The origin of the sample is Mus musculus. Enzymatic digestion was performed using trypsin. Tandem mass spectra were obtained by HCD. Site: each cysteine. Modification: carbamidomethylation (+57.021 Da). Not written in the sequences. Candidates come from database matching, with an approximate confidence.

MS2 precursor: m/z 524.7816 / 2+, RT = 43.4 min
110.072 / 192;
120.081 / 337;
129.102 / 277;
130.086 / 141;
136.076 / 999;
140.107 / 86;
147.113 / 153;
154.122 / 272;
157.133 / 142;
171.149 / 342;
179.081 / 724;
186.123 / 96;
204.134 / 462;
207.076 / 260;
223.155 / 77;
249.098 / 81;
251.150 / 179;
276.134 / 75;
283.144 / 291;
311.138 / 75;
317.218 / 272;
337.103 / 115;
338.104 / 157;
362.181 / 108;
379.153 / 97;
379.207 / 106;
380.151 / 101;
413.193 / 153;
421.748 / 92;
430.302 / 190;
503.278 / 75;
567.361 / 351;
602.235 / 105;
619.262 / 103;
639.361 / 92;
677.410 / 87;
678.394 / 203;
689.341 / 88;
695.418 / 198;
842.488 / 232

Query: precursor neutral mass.
Subtract 1.00728 from the m/z and multiply the result by 2: 1047.549 Da.

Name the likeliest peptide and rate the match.
* (carb)-YFQHLLGK	90%

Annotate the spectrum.
147.113: y1
204.134: y2
317.218: y3
430.302: y4
567.361: y5
695.418: y6
842.488: y7
421.748: y7^2
207.076: b1
619.262: b4
129.102: y1-H2O
130.086: y1-NH3
186.123: y2-H2O
678.394: y6-NH3
602.235: b4-NH3
179.081: a1
223.155: int. HL-CO
251.150: int. HL
276.134: int. FQ
379.207: int. QHL
413.193: int. FQH
110.072: imm. H
120.081: imm. F
136.076: imm. Y

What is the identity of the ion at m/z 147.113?
Peak at m/z 147.113, assigned y1: the last residue (K), charge 1+.

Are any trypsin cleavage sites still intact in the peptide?
None present.